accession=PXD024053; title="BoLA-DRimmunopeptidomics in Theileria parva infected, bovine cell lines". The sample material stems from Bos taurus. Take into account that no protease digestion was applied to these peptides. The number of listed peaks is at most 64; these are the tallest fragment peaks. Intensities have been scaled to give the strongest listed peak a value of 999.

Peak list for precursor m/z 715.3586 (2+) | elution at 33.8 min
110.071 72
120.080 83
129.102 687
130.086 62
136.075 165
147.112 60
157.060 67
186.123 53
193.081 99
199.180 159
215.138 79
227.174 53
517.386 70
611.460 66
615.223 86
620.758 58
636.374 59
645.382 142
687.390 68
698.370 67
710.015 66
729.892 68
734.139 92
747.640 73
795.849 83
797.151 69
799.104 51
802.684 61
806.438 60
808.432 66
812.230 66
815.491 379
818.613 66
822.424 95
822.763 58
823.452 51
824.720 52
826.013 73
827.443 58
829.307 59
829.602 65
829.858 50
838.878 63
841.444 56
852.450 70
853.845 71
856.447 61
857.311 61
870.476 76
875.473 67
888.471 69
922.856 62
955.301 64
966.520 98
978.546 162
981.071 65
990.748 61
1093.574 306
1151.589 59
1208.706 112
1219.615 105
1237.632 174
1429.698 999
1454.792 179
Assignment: KRNFVAVYDGSSS (fairly confident)
Mods: none
Calculated monoisotopic mass: 1428.6997 Da
Intensity explained: 38%
Cleavages seen: 5 of 12
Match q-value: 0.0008
Peak labels: y(2)+ (193.08), y(6)+ (615.22), b(5)+ (645.38), b(7)+ (815.49), b(8)+ (978.55), b(9)+ (1093.57), b(11)+ (1237.63), b(11)-H2O+ (1219.62), precursor+ (1429.70), immonium F (120.08), immonium Y (136.08)